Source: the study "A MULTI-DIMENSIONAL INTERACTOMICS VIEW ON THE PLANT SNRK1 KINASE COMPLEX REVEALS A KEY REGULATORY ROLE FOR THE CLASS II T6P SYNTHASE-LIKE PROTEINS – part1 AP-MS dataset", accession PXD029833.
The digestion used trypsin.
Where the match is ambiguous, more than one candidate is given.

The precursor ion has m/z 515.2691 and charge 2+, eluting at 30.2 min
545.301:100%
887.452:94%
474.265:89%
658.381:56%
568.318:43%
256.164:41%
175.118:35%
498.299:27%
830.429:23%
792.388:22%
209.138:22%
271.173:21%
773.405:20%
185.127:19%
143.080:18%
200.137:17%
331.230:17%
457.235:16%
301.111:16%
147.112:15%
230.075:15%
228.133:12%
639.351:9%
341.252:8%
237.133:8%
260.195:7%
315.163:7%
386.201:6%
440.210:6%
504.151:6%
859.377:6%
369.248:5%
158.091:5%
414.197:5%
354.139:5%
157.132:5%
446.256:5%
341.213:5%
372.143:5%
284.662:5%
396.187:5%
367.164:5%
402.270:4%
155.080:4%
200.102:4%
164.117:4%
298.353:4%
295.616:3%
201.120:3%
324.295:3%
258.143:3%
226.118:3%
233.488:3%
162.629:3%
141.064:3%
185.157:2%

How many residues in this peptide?
11 residues long.

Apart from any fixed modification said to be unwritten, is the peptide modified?
No.

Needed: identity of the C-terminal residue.
R (arginine).

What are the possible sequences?
AAGGDIAPTTR
Confidence in the match: firm

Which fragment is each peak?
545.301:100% y5+
887.452:94% y9+
474.265:89% y4+
658.381:56% y6+
568.318:43% ?
256.164:41% ?
175.118:35% y1+
498.299:27% ?
830.429:23% y8+
792.388:22% ?
209.138:22% ?
271.173:21% ?
773.405:20% y7+
185.127:19% internal IA
143.080:18% b2+
200.137:17% ?
331.230:17% ?
457.235:16% y4-NH3+
301.111:16% internal AGGD
147.112:15% ?
230.075:15% internal GGD
228.133:12% ?
639.351:9% ?
341.252:8% ?
237.133:8% ?
260.195:7% ?
315.163:7% ?
386.201:6% ?
440.210:6% ?
504.151:6% ?
859.377:6% ?
369.248:5% ?
158.091:5% y1-NH3+
414.197:5% ?
354.139:5% b5-H2O+
157.132:5% internal IA-CO
446.256:5% ?
341.213:5% ?
372.143:5% b5+
284.662:5% ?
396.187:5% ?
367.164:5% ?
402.270:4% ?
155.080:4% ?
200.102:4% b3+
164.117:4% ?
298.353:4% ?
295.616:3% ?
201.120:3% ?
324.295:3% ?
258.143:3% ?
226.118:3% ?
233.488:3% ?
162.629:3% ?
141.064:3% ?
185.157:2% ?

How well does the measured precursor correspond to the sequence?
Computed m/z 515.2698, giving -1.4 ppm error.

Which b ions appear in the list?
b2, b3 and b5.

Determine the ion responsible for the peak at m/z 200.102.
The peak at m/z 200.102 is assigned to b3+, which represents the first 3 residues (AAG), charge 1+.

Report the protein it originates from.
bZIP transcription factor 29 (BZIP29, Q8H1F0), residues 305 to 315; the same sequence is also encoded elsewhere (other genes: 1).